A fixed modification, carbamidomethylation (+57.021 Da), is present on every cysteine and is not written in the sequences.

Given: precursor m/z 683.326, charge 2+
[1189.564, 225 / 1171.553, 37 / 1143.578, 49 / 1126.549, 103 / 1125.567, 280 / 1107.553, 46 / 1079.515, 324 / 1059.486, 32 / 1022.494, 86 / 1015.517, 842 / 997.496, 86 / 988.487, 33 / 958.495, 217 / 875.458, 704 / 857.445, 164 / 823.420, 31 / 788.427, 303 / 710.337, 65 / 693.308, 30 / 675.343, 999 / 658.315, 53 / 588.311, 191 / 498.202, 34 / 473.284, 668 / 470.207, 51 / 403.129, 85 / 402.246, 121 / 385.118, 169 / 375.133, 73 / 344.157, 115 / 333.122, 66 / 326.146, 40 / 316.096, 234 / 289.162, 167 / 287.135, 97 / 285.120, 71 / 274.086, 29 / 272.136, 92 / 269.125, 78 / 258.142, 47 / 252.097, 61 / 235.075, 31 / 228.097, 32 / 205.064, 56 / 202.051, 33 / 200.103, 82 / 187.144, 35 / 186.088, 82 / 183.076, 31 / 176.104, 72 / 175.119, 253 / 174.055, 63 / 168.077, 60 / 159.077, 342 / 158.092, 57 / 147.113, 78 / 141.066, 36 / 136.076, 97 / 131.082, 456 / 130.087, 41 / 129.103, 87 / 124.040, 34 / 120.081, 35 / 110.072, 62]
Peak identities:
| m/z | ion |
|---|---|
| 175.119 | y1 |
| 289.162 | y2 |
| 402.246 | y3 |
| 473.284 | y4 |
| 588.311 | y5 |
| 675.343 | y6 |
| 788.427 | y7 |
| 875.458 | y8 |
| 1022.494 | y9 |
| 1079.515 | y10 |
| 159.077 | b2 |
| 287.135 | b3 |
| 344.157 | b4 |
| 158.092 | y1-NH3 |
| 272.136 | y2-NH3 |
| 658.315 | y6-NH3 |
| 857.445 | y8-H2O |
| 958.495 | y9-CH4SO |
| 1015.517 | y10-CH4SO |
| 1143.578 | y11-CH4SO |
| 1189.564 | y11-H2O |
| 141.066 | b2-H2O |
| 269.125 | b3-H2O |
| 326.146 | b4-H2O |
| 1059.486 | b11-H2O |
| 131.082 | a2 |
| 186.088 | internal QG |
| 200.103 | internal AQ |
| 205.064 | internal GM(ox) |
| 235.075 | internal M(ox)S |
| 333.122 | internal QGM(ox) |
Ranked matches:
1) SAQGM(ox)SISDALNR (prob. 0.99)
PTMs: oxidation on M5
Chemical formula: C53H92N18O22S
Stretches of unproven order: S1-A2

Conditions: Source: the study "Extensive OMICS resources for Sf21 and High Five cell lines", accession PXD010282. Species listed for the study: Spodoptera frugiperda and Trichoplusia ni. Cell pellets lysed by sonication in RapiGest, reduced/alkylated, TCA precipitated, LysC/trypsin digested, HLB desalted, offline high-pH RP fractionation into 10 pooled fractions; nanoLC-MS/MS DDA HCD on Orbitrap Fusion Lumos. The enzyme used for digestion was trypsin. Multiply charged fragments may be listed at their singly charged m/z, since the data were charge-deconvoluted.